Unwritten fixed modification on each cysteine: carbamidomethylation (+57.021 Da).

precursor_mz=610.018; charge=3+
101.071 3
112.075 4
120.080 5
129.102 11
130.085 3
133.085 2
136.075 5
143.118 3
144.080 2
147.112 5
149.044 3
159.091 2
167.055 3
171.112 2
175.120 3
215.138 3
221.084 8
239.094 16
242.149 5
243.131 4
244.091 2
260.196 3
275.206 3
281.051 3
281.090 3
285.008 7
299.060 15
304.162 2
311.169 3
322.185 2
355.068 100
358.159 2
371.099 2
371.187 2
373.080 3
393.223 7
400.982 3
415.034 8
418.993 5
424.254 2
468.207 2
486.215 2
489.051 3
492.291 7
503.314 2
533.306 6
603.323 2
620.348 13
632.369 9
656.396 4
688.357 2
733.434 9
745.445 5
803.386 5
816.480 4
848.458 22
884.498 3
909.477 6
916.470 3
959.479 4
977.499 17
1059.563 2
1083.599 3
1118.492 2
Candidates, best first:
- KALLETLDQAIELDKK	0.90
Modified residues: none | Theoretical neutral mass: 1827.0353 Da | Cleavages seen: 8 of 15 | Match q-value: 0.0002 | Residues whose order the peaks leave open: K1-T6, I11-E12, L13-D14
Annotated peaks:
101.071  Q immonium
129.102  y1-H2O
130.085  y1-NH3
147.112  y1
275.206  y2
503.314  y4
656.396  b6
745.445  y6
816.480  y7
884.498  b8
1059.563  y9
1083.599  b10

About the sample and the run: Enzyme used for proteolysis: trypsin. Fragment m/z values are singly charged equivalents where a charge could be assigned, and as recorded otherwise.